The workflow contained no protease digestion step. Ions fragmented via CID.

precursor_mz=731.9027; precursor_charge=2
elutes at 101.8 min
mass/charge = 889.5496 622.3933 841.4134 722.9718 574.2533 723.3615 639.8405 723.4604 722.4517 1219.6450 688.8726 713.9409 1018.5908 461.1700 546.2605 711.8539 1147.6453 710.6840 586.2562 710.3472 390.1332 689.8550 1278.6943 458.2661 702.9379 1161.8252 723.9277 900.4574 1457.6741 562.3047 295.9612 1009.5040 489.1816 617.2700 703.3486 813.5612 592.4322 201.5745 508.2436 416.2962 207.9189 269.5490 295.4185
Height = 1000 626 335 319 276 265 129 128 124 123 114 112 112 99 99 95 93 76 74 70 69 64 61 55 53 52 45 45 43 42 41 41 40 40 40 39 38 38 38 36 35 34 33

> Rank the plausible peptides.
IAMEEPAVPAPLPK
Estimated confidence: confident, 99%

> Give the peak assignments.
y9: 889.5496
y6: 622.3933
b8: 841.4134
b5: 574.2533
y12^2: 639.8405
b12: 1219.6450
y10: 1018.5908
internal-AMEE: 461.1700
a5: 546.2605
y11: 1147.6453
internal-MEE: 390.1332
y12: 1278.6943
b10: 1009.5040